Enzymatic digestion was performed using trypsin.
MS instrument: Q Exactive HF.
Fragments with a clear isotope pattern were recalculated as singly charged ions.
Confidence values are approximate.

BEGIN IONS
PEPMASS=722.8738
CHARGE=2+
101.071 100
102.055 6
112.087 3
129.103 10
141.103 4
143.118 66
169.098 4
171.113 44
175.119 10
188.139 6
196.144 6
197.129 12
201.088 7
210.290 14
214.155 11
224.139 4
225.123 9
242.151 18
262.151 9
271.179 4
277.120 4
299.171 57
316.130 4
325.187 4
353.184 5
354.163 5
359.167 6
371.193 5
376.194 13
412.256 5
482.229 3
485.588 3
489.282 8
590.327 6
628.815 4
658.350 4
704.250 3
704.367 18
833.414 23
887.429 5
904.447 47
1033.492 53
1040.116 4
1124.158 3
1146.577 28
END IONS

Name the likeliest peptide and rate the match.
1. GLQLEAENTINSR (secure, 99%)

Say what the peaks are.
[(175.119, "y1"), (262.151, "y2"), (376.194, "y3"), (489.282, "y4"), (590.327, "y5"), (704.367, "y6"), (833.414, "y7"), (904.447, "y8"), (1033.492, "y9"), (1146.577, "y10"), (171.113, "b2"), (299.171, "b3"), (412.256, "b4"), (359.167, "y3-NH3"), (887.429, "y8-NH3"), (628.815, "y11-H2O(2+)"), (143.118, "a2"), (271.179, "a3"), (201.088, "internal-EA"), (214.155, "internal-LQ-CO"), (242.151, "internal-LQ"), (353.184, "internal-QLE-H2O"), (371.193, "internal-QLE"), (101.071, "immonium Q"), (102.055, "immonium E"), (112.087, "immonium R-NH3")]